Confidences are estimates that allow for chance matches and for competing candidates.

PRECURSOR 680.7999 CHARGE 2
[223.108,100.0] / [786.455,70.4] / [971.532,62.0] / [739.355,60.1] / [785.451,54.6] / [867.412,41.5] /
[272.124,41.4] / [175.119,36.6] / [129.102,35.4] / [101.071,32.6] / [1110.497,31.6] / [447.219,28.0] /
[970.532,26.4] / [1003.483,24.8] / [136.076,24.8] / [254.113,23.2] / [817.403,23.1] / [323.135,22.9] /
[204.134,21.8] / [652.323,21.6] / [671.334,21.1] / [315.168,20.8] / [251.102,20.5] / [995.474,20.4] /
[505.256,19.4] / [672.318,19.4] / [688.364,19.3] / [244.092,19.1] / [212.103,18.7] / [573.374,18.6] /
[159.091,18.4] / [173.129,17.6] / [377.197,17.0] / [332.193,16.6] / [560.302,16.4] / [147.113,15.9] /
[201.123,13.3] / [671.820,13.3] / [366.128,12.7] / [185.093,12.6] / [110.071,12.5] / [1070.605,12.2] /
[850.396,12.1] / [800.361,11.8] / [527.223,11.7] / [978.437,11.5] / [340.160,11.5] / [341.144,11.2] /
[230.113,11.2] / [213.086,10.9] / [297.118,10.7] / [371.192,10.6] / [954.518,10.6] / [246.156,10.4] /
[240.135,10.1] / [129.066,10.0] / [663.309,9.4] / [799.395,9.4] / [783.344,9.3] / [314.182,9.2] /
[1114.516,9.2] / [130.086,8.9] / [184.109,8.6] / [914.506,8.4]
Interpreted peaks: Q immonium 101.07 | Y immonium 136.08 | y1+ 175.12 | a2+ 223.11 | y2+ 246.16 | b2+ 251.10 | b3+ 366.13 | y3+ 377.20 | y4+ 505.26 | y5+ 652.32 | y6+ 739.36 | y7+ 867.41 | y8-NH3+ 978.44 | y8+ 995.47 | y9+ 1110.50
Matches:
1) SYDQQSFQMAR	almost certain
Theoretical neutral mass: 1359.5877 Da | Share of listed intensity explained: 33% | Cleavages seen: 9 of 10 | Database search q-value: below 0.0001 | Measured neutral mass: 1359.585 Da | Stretches of unproven order: S1-Y2
Apparently also in the isolation window: STTVGQPDSVVIR (2+, m/z 679.87): y5+ 573.37 | b7+ 671.33 | y7+ 785.45 | y9+ 970.53

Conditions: Origin (species): Dreissena rostriformis bugensis. Sample details: material: digestive gland. Proteolysis was carried out with trypsin. Mass spectrometer: Q Exactive HF-X.